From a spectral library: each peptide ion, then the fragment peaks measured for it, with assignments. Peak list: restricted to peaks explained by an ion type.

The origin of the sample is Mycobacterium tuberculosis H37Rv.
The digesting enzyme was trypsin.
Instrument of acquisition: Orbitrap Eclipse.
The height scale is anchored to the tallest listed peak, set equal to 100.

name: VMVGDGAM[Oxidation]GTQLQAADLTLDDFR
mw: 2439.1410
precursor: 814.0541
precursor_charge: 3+
m_z: [120.081,175.119,203.121,231.117,322.188,437.216,665.326,766.373,879.457,994.487,1063.461,1065.522,1136.555]
i: [60.2,87.6,62.7,31.2,100.0,32.0,43.6,76.2,57.9,71.7,24.8,67.4,66.0]
ion: ["F immonium","y1","a2","b2","y2","y3","y5","y6","y7","y8","b11","y9","y10"]
How sure: 98%